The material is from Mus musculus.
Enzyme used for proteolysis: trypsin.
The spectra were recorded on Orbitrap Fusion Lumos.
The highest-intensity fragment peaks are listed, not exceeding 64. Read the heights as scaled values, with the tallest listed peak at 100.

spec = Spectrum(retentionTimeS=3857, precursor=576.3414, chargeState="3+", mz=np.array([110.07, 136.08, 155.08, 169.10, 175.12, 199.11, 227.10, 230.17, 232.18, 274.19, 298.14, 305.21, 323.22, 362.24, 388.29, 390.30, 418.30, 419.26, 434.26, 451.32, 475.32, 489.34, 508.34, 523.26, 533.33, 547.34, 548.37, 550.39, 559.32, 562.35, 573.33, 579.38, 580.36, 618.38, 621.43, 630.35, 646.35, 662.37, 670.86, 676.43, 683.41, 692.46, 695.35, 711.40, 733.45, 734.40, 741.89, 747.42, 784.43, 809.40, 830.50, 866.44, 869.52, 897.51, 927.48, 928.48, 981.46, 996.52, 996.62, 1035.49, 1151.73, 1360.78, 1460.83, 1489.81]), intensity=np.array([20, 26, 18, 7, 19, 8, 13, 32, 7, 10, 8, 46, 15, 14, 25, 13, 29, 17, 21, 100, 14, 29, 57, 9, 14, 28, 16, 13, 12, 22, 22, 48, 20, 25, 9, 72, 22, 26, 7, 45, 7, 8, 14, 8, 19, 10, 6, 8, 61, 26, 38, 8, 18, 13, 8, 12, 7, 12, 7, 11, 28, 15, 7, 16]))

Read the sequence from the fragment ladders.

Precursor neutral mass is 1726.002 Da (m/z 576.3414, charge state 3+).

y series (read from the C-terminus; start 19.018, water plus a proton):
y1 451.32: +432.30 = K(+304.21)
y2 508.34: +57.02 = G
y3 579.38: +71.04 = A
y4 676.43: +97.05 = P
y5 733.45: +57.02 = G
y6 830.50: +97.05 = P
Final y -> MH+: 896.51 = a stretch of undetermined residues

b-ion ladder, read starting at the N-terminus, from a single proton (1.007):
b1 362.24: +361.23 = G with the terminal +304.21
b2 419.26: +57.02 = G
b4 573.33: +154.07 = a mass that would fit G + P
b5 630.35: +57.02 = G
b7 784.43: +154.08 = a mass that would fit G + P
b8 897.51: +113.08 = L/I

Reading, N- to C-terminus: [+304.2071]-GG[gap 154.07]G[gap 154.08]LPGPAGK[+304.2071] (unresolved stretches are given as masses). Read L as L or I.

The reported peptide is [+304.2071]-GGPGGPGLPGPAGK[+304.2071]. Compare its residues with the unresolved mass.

PG accounts for the 154.07 gap (calc. 154.074).
PG accounts for the 154.08 gap (calc. 154.074).
Its calculated mass is 1726.002 Da, and the precursor gives 1726.002.

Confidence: high, 99%
Peaks accounted for: 305.21 intact tag, 362.24 b1, 419.26 b2, 451.32 y1, 508.34 y2, 562.35 y3-NH3, 573.33 b4, 579.38 y3, 630.35 b5, 676.43 y4, 733.45 y5, 784.43 b7, 830.50 y6, 869.52 a8, 897.51 b8